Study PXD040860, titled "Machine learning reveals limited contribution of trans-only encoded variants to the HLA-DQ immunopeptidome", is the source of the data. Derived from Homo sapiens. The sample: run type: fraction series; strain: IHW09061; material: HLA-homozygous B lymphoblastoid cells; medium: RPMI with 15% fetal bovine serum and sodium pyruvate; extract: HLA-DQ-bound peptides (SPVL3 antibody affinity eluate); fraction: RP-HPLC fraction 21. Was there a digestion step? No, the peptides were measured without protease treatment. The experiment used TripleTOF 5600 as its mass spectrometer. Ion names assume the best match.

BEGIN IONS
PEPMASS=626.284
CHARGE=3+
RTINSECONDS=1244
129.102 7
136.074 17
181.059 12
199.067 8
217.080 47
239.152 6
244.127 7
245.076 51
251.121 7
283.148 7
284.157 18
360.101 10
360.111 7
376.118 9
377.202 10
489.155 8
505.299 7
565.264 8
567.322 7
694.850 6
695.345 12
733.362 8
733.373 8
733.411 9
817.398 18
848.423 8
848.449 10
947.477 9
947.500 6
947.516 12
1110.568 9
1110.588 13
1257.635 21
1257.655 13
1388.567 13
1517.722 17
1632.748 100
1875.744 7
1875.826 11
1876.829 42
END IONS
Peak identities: 136.074 imm Y; 217.080 a2; 244.127 int DK; 245.076 b2; 360.101 b3; 376.118 int DEM; 377.202 y3; 489.155 b4; 505.299 y4; 694.850 y11++; 733.411 y6; 848.449 y7; 947.500 y8; 1110.568 y9; 1257.635 y10; 1517.722 y12; 1632.748 y13; 1876.829 parent
Call: DEDEMFYVDLDKKET (prob. 99%)
PTMs: none
Molecular formula: C81H121N17O32S
Monoisotopic mass: 1875.8084 Da
Explained intensity: 64%
Bond coverage: 10 of 14
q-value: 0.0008
Residues the ladder does not order: D1-E2, L10-D11, K13-T15